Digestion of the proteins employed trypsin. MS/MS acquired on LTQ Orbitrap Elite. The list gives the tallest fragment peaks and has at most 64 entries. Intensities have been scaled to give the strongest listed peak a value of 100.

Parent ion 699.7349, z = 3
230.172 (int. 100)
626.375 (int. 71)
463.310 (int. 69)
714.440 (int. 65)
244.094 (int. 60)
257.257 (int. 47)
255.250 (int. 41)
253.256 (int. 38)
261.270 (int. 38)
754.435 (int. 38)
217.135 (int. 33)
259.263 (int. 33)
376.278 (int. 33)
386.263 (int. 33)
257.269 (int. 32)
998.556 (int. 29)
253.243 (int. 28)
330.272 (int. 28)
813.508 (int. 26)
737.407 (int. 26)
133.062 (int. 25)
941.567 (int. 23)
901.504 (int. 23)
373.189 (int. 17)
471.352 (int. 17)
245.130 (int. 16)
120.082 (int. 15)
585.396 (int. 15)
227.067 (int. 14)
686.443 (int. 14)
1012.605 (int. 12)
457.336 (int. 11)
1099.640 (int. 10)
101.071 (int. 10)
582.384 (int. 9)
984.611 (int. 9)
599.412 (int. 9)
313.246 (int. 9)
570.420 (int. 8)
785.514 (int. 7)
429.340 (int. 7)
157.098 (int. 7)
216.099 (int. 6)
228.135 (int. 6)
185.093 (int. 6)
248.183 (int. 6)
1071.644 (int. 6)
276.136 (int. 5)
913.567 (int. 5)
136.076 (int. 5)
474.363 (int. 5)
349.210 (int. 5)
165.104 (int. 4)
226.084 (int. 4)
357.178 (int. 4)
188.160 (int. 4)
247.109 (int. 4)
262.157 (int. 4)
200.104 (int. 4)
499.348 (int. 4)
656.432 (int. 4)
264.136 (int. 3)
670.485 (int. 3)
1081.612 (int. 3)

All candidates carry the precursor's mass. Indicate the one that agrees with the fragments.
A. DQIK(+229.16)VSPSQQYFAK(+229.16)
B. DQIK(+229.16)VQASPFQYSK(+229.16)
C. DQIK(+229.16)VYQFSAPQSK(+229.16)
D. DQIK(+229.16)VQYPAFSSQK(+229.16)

The answer is DQIK(+229.16)VQASPFQYSK(+229.16), option B. How many b and y ions does each candidate match? 5 for A, 13 for B, 6 for C and 6 for D.

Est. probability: 0.99
Explained peaks: 101.071 imm. Q, 120.082 imm. F, 136.076 imm. Y, 157.098 internal SP-CO, 185.093 internal SP, 200.104 internal QA, 216.099 a_2, 217.135 internal PF-CO, 226.084 b_2-H2O, 227.067 b_2-NH3, 228.135 internal VQ, 230.172 tag ion, 244.094 b_2, 245.130 internal PF, 276.136 internal FQ, 349.210 b_4-NH3 2+, 357.178 b_3, 373.189 internal PFQ, 376.278 y_1, 429.340 internal K(+229.16)V-CO, 457.336 internal K(+229.16)V, 463.310 y_2, 471.352 internal IK(+229.16), 570.420 internal IK(+229.16)V, 585.396 internal K(+229.16)VQ, 599.412 internal QIK(+229.16), 626.375 y_3, 656.432 internal K(+229.16)VQA, 686.443 a_4, 714.440 b_4, 737.407 y_4-NH3, 754.435 y_4, 785.514 a_5, 813.508 b_5, 901.504 y_5, 913.567 a_6, 941.567 b_6, 984.611 a_7, 998.556 y_6, 1012.605 b_7, 1071.644 a_8, 1099.640 b_8